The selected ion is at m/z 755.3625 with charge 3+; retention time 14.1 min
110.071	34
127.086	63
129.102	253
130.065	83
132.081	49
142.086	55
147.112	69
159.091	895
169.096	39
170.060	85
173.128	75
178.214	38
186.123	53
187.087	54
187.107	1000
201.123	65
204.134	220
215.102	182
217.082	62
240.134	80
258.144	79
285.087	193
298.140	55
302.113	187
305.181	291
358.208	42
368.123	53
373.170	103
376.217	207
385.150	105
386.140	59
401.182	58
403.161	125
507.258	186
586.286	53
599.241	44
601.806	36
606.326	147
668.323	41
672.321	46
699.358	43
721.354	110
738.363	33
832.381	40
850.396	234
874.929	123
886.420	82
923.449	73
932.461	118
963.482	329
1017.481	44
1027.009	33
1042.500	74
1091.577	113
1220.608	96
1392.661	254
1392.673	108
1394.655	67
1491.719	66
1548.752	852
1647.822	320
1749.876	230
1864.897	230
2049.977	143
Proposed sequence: DVWDTVGVGDEKIEDVMATGK, 99%
Calculated mass: 2263.0678 Da; Observed mass: 2263.066 Da; Stretches of unproven order: D1-V2
Peak labels:
  129.10 y1-H2O
  147.11 y1
  159.09 imm(W)
  173.13 internal-TV-CO
  186.12 y2-H2O
  187.11 a2
  201.12 internal-TV
  204.13 y2
  215.10 b2
  217.08 internal-DT
  240.13 internal-EK-H2O
  258.14 internal-EK
  302.11 internal-WD
  305.18 y3
  358.21 y4-H2O
  373.17 internal-DEK
  376.22 y4
  385.15 internal-WDT-H2O
  401.18 b3
  403.16 internal-WDT
  507.26 y5
  599.24 b5-H2O
  601.81 y11-H2O^2
  606.33 y6
  668.32 y12^2
  721.35 y7
  832.38 y8-H2O
  850.40 y8
  874.93 y17^2
  923.45 y18-H2O^2
  932.46 y18^2
  963.48 y9
  1091.58 y10
  1220.61 y11
  1392.67 y13
  1491.72 y14
  1548.75 y15
  1647.82 y16
  2049.98 y19

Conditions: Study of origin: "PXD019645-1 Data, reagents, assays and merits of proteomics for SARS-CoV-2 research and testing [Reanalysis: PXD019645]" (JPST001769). Digestion protease: trypsin. Acquired on Orbitrap Fusion Lumos.